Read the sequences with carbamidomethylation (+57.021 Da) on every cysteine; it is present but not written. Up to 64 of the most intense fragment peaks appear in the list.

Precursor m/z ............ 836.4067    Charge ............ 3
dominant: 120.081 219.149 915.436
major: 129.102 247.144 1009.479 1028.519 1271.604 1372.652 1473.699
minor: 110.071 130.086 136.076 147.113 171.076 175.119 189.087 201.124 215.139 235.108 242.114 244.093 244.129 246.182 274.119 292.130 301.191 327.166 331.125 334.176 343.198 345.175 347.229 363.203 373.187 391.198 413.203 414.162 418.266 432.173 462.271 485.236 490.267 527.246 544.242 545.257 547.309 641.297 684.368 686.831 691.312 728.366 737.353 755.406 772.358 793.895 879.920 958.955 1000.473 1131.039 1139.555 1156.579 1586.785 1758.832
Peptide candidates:
* VFSGVTSAGDLTTDQICAHEATVK | 0.99
Elemental formula: C106H171N29O39S | Calculated monoisotopic mass: 2506.2010 Da | Precursor mass error: -1.1 ppm | Share of listed intensity explained: 87% | Backbone bonds with an ion: 20 of 23 | Neutral mass: 2506.198 Da | Specificity: one end was not made by the enzyme
What each peak is: imm. H (110.071), imm. F (120.081), y1-H2O (129.102), y1-NH3 (130.086), y1 (147.113), internal TS-H2O (171.076), internal TS (189.087), y4-NH3(2+) (201.124), internal LT (215.139), a2 (219.149), internal FS (235.108), internal DQ (244.093), internal SGV (244.129), y2 (246.182), b2 (247.144), internal FSG-H2O (274.119), internal FSG (292.130), internal SAGD (331.125), b3 (334.176), internal SGVT (345.175), y3 (347.229), a4 (363.203), b4-H2O (373.187), b4 (391.198), y4 (418.266), a5 (462.271), b5 (490.267), y5 (547.309), y6 (684.368), y12(2+) (686.831), y13(2+) (737.353), y7 (755.406), y14(2+) (793.895), y16(2+) (879.920), y8 (915.436), y18(2+) (958.955), y19-H2O(2+) (1000.473), y19(2+) (1009.479), y9 (1028.519), y22(2+) (1131.039), y10-NH3 (1139.555), y10 (1156.579), y11 (1271.604), y12 (1372.652), y13 (1473.699), y14 (1586.785), y16 (1758.832)

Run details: Cleavage enzyme: trypsin. MS2 spectra: HCD, acquired on Orbitrap Exploris 480.